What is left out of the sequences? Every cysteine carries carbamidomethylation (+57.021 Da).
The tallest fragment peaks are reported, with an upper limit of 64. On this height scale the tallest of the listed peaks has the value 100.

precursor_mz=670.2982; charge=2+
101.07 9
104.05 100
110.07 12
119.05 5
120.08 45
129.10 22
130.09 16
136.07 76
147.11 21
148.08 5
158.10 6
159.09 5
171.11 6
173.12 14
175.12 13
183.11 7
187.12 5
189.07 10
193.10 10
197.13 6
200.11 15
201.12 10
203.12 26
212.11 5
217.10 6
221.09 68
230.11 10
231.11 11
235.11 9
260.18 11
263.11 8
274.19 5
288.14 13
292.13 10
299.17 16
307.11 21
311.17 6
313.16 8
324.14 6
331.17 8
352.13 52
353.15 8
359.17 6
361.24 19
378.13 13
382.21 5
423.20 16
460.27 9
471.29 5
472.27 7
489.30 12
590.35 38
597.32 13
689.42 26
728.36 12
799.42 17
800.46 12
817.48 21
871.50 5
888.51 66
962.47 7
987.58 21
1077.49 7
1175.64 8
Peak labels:
175.12 y1
274.19 y2
460.27 y3
597.32 y4
728.36 y5
799.42 y6
962.47 y7
1077.49 y8
263.11 b2
378.13 b3
235.11 a2
104.05 M immonium
110.07 H immonium
120.08 F immonium
136.07 Y immonium
159.09 W immonium
Top hit: FDDYAMHWVR 0.98
Error: +0.2 ppm
Explained intensity: 33%
Backbone bonds with an ion: 8 of 9
Order taken from the database: F1-D2

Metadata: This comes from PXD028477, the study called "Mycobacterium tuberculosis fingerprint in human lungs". Organisms in this study: Homo sapiens and Mycobacterium tuberculosis H37Rv. The sample: material: exhaled breath condensate; extract: total protein, trypsin digest. The proteins underwent trypsin digestion. Spectra were acquired on Q Exactive HF-X.